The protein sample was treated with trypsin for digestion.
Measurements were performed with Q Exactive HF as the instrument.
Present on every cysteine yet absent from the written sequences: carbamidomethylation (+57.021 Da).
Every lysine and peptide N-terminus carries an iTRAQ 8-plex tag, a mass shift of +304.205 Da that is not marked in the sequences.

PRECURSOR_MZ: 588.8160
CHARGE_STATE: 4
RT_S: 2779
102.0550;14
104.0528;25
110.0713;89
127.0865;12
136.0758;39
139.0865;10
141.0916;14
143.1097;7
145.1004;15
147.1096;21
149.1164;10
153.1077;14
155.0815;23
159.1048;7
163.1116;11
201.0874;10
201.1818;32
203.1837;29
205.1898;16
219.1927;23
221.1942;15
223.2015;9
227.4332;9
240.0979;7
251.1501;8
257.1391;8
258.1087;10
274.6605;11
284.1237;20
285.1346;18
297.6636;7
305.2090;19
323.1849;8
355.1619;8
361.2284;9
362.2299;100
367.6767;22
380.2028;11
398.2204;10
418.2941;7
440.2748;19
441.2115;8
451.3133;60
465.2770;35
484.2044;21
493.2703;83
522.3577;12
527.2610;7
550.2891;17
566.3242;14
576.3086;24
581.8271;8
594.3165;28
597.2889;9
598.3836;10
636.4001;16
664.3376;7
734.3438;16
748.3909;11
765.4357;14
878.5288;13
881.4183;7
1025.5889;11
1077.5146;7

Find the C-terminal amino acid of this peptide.
K = lysine.

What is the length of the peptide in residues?
Its length is 16 residues.

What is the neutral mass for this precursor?
2351.235 Da, obtained as 4 × (m/z − 1.00728).

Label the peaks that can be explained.
E immonium (102.0550), M immonium (104.0528), H immonium (110.0713), PG-CO internal (127.0865), PG internal (155.0815), EA internal (201.0874), GEA-H2O internal (240.0979), IH internal (251.1501), HF-CO internal (257.1391), GEA internal (258.1087), PGE internal (284.1237), HF internal (285.1346), tag ion (305.2090), PGEA internal (355.1619), b1 (362.2299), y1 (451.3133), a2 (465.2770), PGEAE internal (484.2044), b2 (493.2703), y2 (522.3577), EIHF internal (527.2610), a3 (566.3242), b3-H2O (576.3086), y7++ (581.8271), b3 (594.3165), PGEAEI internal (597.2889), y3 (636.4001), b10++ (664.3376), b5 (748.3909), y4 (765.4357), y5 (878.5288), y6 (1025.5889), b8 (1077.5146)

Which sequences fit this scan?
GMTPGEAEIHFLENAK
How sure: 99%

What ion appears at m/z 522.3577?
At m/z 522.3577 the ion is y2, which denotes the last 2 residues (AK), charge 1+.